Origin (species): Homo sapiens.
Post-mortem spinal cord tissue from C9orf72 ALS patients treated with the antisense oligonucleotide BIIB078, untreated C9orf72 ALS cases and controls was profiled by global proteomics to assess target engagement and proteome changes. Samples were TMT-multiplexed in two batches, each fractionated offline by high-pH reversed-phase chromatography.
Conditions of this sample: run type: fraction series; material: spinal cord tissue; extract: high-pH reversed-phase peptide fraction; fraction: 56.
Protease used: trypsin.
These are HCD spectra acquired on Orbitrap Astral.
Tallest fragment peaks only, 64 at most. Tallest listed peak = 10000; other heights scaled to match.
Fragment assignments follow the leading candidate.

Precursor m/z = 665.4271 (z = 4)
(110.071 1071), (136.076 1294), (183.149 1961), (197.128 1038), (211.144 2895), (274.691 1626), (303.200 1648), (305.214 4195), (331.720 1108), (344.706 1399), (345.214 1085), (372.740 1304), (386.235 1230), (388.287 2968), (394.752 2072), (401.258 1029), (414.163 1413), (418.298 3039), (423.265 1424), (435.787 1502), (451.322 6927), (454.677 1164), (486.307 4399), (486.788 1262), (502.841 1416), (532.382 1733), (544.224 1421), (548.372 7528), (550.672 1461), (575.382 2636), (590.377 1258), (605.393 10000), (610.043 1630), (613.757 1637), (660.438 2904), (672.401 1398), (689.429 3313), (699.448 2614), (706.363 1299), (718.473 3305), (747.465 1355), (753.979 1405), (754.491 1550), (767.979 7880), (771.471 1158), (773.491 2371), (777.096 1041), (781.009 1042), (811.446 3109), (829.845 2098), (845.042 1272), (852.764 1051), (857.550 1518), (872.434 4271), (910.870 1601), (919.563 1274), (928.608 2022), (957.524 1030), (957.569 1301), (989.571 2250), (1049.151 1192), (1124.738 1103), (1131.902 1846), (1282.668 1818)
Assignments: y1 451.322; y2 548.372; y2++ 274.691; y3 605.393; y3++ 303.200; y4 718.473; y6 928.608; y8 1124.738; b1 418.298; b2 575.382; b3 689.429; b3++ 345.214; b4++ 394.752; b6 989.571; b8++ 767.979; b11+++ 610.043; b3-NH3 672.401; b4-NH3 771.471; b4-NH3++ 386.235; int. PL-CO 183.149; int. PV 197.128; int. PL 211.144; int. NLK(+304.21) 660.438; int. SNLK(+304.21) 747.465; intact tag 305.214
Proposed peptide: (+304.21)-LR(+0.98)NVSNLK(+304.21)PVPLIGPK(+304.21)
Estimated confidence: 0.65
Competing matches: (+304.21)-LRN(+0.98)VSNLK(+304.21)PVPLIGPK(+304.21) [0.25]
The doubt is over which residue is modified.
Protein match: Saccharopine dehydrogenase-like oxidoreductase (SCCPDH, Q8NBX0); Organism: Homo sapiens; Neutral mass: 2657.679 Da